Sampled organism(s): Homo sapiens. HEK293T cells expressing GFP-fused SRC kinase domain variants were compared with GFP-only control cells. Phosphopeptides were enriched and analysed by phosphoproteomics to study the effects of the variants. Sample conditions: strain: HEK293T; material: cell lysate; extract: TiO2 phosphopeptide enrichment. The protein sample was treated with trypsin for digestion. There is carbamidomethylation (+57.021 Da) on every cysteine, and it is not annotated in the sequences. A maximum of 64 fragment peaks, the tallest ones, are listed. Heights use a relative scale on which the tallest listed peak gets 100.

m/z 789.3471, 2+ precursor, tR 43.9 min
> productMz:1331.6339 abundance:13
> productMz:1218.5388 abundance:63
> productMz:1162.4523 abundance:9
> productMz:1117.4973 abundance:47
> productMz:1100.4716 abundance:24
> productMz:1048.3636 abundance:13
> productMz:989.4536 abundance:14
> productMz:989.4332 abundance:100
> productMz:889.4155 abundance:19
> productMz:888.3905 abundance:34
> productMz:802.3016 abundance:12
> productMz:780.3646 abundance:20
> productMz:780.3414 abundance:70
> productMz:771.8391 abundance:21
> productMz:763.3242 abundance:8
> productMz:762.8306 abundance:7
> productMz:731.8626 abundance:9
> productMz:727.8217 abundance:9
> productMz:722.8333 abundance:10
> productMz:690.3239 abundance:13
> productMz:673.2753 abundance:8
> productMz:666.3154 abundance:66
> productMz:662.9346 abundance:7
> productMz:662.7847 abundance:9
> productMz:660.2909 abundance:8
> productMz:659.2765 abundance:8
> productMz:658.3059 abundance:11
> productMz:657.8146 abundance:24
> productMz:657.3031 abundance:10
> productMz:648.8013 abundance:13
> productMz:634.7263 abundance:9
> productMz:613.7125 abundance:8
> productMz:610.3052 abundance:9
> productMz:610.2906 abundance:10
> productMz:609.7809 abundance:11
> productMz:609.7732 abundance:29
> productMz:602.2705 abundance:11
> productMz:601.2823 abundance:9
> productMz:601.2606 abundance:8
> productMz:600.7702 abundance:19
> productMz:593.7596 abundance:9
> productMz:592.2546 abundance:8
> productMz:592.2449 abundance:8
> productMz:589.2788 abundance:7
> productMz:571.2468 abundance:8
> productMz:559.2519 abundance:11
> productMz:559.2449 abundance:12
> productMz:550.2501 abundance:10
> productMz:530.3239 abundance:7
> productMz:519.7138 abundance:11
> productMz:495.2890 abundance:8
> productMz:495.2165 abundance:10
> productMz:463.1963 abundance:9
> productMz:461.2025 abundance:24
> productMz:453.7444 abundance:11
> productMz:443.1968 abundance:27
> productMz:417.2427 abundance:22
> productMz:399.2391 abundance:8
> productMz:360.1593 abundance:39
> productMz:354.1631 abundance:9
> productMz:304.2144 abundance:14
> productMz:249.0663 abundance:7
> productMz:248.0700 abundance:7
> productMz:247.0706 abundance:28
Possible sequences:
1. DMLTQTY(ph)DLIER (prob. 0.99)
Precursor error: -3.0 ppm
Matched intensity: 67%
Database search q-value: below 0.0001
From protein: General transcription factor 3C polypeptide 1 (GTF3C1, Q12789)
Protein positions: 367-378
Observed mass: 1576.680 Da
Ion assignments:
- 417.2427: y3
- 530.3239: y4
- 888.3905: y6
- 989.4332: y7
- 495.2165: y7 2+
- 1117.4973: y8
- 559.2519: y8 2+
- 1218.5388: y9
- 609.7732: y9 2+
- 1331.6339: y10
- 666.3154: y10 2+
- 247.0706: b2
- 360.1593: b3
- 461.2025: b4
- 690.3239: b6
- 1048.3636: b8
- 399.2391: y3-H2O
- 1100.4716: y8-NH3
- 550.2501: y8-H2O 2+
- 600.7702: y9-H2O 2+
- 601.2606: y9-NH3 2+
- 657.3031: y10-H2O 2+
- 657.8146: y10-NH3 2+
- 722.8333: y11-H2O 2+
- 443.1968: b4-H2O
- 571.2468: b5-H2O
- 673.2753: b6-NH3
- 780.3414: precursor-H2O 2+